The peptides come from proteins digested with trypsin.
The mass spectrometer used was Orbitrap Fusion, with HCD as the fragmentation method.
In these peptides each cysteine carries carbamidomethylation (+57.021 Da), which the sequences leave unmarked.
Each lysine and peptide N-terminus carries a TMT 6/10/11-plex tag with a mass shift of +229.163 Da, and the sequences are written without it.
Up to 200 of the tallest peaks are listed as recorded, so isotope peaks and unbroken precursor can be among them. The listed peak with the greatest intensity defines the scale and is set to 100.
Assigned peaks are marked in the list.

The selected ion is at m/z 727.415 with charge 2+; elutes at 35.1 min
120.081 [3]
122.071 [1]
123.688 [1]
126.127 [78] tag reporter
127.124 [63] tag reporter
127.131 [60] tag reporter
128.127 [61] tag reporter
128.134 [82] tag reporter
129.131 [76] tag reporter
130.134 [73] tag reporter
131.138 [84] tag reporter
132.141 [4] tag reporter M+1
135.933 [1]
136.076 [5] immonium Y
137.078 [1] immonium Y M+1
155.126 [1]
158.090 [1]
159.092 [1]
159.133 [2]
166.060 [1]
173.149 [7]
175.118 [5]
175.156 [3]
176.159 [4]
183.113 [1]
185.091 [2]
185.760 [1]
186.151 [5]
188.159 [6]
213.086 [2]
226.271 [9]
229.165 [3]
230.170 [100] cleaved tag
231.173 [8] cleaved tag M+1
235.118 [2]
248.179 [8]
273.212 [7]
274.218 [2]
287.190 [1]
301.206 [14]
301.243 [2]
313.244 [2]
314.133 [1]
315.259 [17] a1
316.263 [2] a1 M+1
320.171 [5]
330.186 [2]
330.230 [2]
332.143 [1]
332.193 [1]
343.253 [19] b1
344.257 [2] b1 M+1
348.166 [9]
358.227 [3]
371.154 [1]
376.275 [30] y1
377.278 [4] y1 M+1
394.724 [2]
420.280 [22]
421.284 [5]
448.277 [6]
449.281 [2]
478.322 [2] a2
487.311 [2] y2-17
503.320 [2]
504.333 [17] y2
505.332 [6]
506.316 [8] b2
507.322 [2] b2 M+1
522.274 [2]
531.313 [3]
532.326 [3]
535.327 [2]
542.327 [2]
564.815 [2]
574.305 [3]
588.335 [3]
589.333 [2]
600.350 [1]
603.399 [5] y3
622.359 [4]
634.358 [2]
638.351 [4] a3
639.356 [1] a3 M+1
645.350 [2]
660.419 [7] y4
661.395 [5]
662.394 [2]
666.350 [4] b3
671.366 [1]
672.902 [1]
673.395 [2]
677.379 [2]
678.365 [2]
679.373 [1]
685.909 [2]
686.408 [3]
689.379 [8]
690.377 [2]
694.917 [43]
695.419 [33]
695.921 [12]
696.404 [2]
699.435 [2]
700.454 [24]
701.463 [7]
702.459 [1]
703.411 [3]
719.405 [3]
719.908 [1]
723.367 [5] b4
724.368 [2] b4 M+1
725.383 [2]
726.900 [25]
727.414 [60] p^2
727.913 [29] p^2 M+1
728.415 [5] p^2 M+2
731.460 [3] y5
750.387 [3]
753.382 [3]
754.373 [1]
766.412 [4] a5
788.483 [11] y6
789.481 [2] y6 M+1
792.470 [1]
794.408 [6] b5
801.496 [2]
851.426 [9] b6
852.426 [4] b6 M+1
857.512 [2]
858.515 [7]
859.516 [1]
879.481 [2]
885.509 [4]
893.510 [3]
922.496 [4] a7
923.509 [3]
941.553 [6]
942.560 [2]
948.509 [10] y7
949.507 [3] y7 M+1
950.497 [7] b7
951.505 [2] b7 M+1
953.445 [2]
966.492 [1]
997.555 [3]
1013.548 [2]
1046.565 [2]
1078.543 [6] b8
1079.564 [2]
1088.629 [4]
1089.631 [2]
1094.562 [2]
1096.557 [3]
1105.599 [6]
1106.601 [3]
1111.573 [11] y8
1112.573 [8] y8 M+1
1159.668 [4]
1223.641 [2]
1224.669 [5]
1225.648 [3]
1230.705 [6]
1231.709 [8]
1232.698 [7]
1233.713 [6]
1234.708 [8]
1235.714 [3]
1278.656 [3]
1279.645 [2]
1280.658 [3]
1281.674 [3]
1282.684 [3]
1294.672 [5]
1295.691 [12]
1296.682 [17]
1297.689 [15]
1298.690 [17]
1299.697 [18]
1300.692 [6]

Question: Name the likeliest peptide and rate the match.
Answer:
  IYCGAGVQK (almost certain, 99%)

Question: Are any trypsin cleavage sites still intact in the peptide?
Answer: No missed cleavages.